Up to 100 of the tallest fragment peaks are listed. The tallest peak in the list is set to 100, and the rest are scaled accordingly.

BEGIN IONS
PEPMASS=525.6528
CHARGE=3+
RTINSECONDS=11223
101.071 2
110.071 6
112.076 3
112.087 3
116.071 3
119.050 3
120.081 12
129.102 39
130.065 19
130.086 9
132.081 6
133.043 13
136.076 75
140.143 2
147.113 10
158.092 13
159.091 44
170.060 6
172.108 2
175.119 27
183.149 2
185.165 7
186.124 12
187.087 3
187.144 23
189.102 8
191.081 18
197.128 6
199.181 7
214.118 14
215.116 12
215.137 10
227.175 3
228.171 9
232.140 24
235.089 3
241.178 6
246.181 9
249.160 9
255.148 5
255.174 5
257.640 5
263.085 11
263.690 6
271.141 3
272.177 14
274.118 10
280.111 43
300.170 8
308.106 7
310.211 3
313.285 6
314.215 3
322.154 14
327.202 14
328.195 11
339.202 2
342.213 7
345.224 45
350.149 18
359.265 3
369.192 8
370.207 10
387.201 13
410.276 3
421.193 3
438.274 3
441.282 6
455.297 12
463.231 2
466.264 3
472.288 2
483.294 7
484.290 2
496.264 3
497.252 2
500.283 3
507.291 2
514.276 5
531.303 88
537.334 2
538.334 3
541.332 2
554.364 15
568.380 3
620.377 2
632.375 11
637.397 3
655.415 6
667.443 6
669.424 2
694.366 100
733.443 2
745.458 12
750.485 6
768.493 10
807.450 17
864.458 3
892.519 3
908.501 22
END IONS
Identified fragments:
  175.119 y1 +R
  232.140 y2 +G
  345.224 y3 +L
  531.303 y4 +W
  694.366 y5 +Y
  807.450 y6 +L
  908.501 y7 +T
  228.171 b2 +VK
  342.213 b3 +N
  441.282 b4 +V
  554.364 b5 +L
  667.443 b6 +I
  768.493 b7 +T
  158.092 y1-NH3
  215.116 y2-NH3
  328.195 y3-NH3
  514.276 y4-NH3
  257.640 y4-NH3²⁺
  537.334 b5-NH3
  750.485 b7-H2O
  314.215 a3
  186.124 int(NV-CO)
  187.144 int(IT-CO)
  197.128 int(IT-H2O)
  199.181 int(LI-CO)
  214.118 int(NV)
  215.137 int(IT)
  227.175 int(LI)
  272.177 int(WL-CO)
  300.170 int(WL)
  322.154 int(YW-CO)
  327.202 int(NVL)
  350.149 int(YW)
  455.297 int(KNVL)
  463.231 int(LYW)
  112.087 R-NH3 immonium
  136.076 Y immonium
  159.091 W immonium
Candidate peptides:
- VKNVLITLYWLGR, probability 99%
Modified residues: none | Protein match: LIM domain only protein 7 (LMO7, Q8WWI1) | Location: 166-178 | Taxon: Homo sapiens | Measured neutral mass: 1573.937 Da | Order not shown by the fragments: V1-K2

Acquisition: This one is from Homo sapiens. Proteome profiling of primary human dermal fibroblasts and endothelial cells stimulated with interleukin 1-beta, fractionated into secreted, cytoplasmic and nuclear proteins, to define cell type-specific inflammatory signatures. This dataset holds the nuclear protein fraction of stimulated fibroblasts only. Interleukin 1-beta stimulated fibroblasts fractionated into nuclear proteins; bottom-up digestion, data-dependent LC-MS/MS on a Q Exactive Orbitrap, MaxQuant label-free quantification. Recorded for this sample: material: fibroblast cells; treatment: interleukin 1-beta; extract: nuclear protein fraction; method: data-dependent LC-MS/MS, Q Exactive, label-free. The peptides result from digestion with trypsin. Acquired with HCD fragmentation.